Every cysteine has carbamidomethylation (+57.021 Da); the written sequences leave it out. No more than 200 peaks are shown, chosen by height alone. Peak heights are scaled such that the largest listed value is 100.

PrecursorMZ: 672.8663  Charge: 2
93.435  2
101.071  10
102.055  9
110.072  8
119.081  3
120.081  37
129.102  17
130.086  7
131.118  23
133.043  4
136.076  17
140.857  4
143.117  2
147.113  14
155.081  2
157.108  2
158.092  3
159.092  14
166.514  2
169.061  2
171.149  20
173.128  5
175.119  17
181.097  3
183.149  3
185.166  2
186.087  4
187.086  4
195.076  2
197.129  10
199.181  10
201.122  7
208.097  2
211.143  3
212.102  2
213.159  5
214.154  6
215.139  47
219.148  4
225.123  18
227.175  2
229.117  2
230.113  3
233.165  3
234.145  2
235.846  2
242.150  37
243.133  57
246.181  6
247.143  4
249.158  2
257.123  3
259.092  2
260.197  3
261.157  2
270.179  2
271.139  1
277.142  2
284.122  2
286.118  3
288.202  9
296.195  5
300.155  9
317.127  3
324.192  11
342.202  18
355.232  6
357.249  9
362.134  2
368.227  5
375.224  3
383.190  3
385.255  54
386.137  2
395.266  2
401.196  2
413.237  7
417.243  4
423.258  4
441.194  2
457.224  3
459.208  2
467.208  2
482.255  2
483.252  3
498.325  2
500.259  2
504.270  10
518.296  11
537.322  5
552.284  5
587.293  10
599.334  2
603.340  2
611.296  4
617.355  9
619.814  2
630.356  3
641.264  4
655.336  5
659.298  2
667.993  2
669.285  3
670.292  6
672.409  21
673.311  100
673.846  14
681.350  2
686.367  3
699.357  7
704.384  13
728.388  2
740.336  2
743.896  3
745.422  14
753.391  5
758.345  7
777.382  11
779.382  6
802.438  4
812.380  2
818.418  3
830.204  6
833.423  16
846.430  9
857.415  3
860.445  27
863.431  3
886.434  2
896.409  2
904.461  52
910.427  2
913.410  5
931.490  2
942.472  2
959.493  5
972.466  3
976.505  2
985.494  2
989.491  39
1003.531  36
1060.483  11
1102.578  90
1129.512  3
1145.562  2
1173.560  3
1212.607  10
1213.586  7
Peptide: ELVVAETVEEVK
How sure: very high
Mass error: -0.3 ppm
Explained intensity: 27%
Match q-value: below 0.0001
Measured neutral mass: 1343.718 Da
Stretches of unproven order: E1-L2
Annotation: y1 at 147.11, y2 at 246.18, y3 at 375.22, y4 at 504.27, y5 at 603.34, y6 at 704.38, y7 at 833.42, y8 at 904.46, y9 at 1003.53, b2 at 243.13, b3 at 342.20, y1-H2O at 129.10, y1-NH3 at 130.09, y6-H2O at 686.37, y11-H2O(2+) at 599.33, b2-H2O at 225.12, b3-H2O at 324.19, b4-H2O at 423.26, a1 at 102.06, a2 at 215.14, int(VVA) at 270.18, int(VAE) at 300.16, int(ETVE) at 459.21
Probably mixed in: LQLEDQVTELR (2+, m/z 672.36): y1 at 175.12, b2 at 242.15, y2 at 288.20, b3 at 355.23, y3 at 417.24, y4 at 518.30, y6 at 745.42, y7 at 860.45, y8 at 989.49, y9 at 1102.58

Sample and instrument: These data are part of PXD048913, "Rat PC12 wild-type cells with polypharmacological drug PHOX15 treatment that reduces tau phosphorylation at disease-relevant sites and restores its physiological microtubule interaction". The sample derives from Rattus norvegicus. Digestion protease: trypsin. Instrument for these spectra: Q Exactive.